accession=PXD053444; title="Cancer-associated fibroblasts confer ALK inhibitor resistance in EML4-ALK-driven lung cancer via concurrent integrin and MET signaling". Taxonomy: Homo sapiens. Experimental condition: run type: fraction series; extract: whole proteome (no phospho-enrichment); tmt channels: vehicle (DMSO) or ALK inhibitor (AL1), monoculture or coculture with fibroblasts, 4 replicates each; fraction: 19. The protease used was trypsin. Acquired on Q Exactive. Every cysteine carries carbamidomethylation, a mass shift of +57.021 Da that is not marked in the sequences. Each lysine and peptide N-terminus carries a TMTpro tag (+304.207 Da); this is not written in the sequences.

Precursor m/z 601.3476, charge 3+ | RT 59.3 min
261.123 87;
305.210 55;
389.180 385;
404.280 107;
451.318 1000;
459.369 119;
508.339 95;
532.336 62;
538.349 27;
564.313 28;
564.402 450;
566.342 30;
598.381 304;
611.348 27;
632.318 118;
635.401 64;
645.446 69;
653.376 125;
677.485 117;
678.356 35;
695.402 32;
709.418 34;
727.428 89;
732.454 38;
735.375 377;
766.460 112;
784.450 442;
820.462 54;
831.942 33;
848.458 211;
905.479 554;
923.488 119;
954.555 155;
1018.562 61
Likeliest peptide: VCNGIGIGEFK [90%]
Modified residues: only the fixed ones | Cleavages seen: 10 of 10 | Measured neutral mass: 1801.021 Da
Assignments:
261.123 87 unknown;
305.210 55 unknown;
389.180 385 unknown;
404.280 107 b1;
451.318 1000 y1;
459.369 119 unknown;
508.339 95 unknown;
532.336 62 unknown;
538.349 27 unknown;
564.313 28 b2;
564.402 450 unknown;
566.342 30 unknown;
598.381 304 y2;
611.348 27 unknown;
632.318 118 unknown;
635.401 64 unknown;
645.446 69 unknown;
653.376 125 unknown;
677.485 117 unknown;
678.356 35 b3;
695.402 32 unknown;
709.418 34 y3-H2O;
727.428 89 y3;
732.454 38 unknown;
735.375 377 b4;
766.460 112 unknown;
784.450 442 y4;
820.462 54 a5;
831.942 33 unknown;
848.458 211 b5;
905.479 554 b6;
923.488 119 unknown;
954.555 155 y6;
1018.562 61 b7